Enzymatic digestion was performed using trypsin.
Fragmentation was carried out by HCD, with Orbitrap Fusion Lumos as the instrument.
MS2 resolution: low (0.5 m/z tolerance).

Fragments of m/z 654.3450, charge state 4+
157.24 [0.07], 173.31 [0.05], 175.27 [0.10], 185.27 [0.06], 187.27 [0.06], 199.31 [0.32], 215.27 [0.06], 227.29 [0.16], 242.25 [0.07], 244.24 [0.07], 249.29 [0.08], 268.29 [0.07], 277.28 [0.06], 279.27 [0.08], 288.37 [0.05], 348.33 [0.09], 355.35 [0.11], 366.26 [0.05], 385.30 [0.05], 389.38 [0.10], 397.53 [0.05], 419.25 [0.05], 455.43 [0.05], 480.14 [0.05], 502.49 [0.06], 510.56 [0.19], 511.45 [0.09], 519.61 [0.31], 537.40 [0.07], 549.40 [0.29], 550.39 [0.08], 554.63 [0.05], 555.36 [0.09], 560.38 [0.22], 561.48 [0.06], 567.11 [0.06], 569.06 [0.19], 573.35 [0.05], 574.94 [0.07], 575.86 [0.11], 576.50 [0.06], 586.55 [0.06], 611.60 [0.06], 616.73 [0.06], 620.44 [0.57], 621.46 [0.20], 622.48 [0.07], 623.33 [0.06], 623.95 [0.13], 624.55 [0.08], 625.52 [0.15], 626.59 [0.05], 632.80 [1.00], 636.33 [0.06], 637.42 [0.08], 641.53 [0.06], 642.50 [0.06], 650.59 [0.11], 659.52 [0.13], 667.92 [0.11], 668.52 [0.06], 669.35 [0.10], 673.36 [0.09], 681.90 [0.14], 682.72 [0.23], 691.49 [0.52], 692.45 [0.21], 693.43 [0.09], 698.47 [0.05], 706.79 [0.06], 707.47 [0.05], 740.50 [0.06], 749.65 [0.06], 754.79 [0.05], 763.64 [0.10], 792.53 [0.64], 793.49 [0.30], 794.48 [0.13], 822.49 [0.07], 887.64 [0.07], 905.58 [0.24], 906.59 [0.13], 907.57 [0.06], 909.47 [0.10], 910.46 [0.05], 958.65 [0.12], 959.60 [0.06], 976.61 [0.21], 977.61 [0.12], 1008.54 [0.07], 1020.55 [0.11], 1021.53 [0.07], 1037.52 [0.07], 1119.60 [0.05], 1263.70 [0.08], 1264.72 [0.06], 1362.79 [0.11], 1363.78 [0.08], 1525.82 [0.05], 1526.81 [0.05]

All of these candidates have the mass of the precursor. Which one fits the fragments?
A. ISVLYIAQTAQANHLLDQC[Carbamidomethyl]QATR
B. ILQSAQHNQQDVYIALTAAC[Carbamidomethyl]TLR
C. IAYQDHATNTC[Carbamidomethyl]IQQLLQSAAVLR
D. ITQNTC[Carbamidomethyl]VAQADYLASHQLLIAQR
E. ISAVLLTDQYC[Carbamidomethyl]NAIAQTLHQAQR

Answer: B
The number of matched b and y ions is 5 for A, 22 for B, 7 for C, 10 for D and 8 for E.

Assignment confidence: 0.99
Fragment ions:
157.24  y1-18
175.27  y1
199.31  a2
227.29  b2
288.37  y2
355.35  b3
389.38  y3
549.40  y4
550.39  y4 isotope
574.94  b10^2+
620.44  y5
621.46  y5 isotope
632.80  b11^2+
641.53  b6
681.90  b12^2+
691.49  y6
692.45  y6 isotope
763.64  b13^2+
792.53  y7
793.49  y7 isotope
887.64  y8-18
905.58  y8
906.59  y8 isotope
958.65  y9-18
976.61  y9
977.61  y9 isotope
1020.55  b9
1021.53  b9 isotope
1263.70  b11
1264.72  b11 isotope
1362.79  b12
1363.78  b12 isotope
1525.82  b13
1526.81  b13 isotope